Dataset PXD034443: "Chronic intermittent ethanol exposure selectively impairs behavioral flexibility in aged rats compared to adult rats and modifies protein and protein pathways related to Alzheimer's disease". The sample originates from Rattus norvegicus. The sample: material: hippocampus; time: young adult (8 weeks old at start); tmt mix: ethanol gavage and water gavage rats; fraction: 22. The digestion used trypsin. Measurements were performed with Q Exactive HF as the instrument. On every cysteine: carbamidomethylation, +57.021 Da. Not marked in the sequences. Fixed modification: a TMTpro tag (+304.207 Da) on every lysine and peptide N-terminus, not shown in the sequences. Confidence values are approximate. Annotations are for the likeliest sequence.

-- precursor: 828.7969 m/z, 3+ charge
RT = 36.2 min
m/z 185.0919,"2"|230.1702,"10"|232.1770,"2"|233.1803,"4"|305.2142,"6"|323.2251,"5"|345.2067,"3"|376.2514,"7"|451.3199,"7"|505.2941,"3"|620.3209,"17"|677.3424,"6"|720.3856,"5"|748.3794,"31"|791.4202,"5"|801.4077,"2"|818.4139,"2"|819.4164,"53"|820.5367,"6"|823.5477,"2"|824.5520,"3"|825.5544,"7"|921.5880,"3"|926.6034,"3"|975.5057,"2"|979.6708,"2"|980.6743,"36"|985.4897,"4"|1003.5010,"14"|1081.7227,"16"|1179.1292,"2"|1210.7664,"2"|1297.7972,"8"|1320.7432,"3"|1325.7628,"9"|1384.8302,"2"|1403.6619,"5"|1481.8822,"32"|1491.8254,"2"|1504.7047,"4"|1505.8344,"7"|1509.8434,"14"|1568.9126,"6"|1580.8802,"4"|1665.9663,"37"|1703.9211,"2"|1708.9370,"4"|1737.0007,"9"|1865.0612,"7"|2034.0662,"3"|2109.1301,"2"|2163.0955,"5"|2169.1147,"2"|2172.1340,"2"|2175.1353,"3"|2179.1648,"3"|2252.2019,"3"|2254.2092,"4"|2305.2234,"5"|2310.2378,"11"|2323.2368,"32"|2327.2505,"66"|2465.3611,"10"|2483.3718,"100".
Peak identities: 451.3199 y1 +K, 980.6743 y3 +PK, 1081.7227 y4 +T, 1210.7664 y5 +E, 1297.7972 y6 +S, 1384.8302 y7 +S, 1481.8822 y8 +P, 1568.9126 y9 +S, 1665.9663 y10 +P, 1737.0007 y11 +A, 1865.0612 y13 +GA, 2109.1301 y15 +ED, 376.2514 b1 +A, 505.2941 b2 +E, 620.3209 b3 +D, 677.3424 b4 +G, 748.3794 b5 +A, 819.4164 b6 +A, 1003.5010 b8 +PS, 1403.6619 b12, 1504.7047 b13 +T, 2034.0662 b15 +PK, 801.4077 b6-H2O, 985.4897 b8-H2O, 720.3856 a5, 791.4202 a6, 975.5057 a8, 185.0919 PS internal, 305.2142 cleaved tag
Putative peptide: AEDGAAPSPSSETPKK (prob. 99%)
Mods: only the fixed ones; Formula: C89[13C]21H181N21[15N]6O36; Error: -0.0 ppm; Intensity explained: 49%; Cleavages seen: 14 of 15; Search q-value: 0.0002; Species: Rattus norvegicus; Observed mass: 2483.369 Da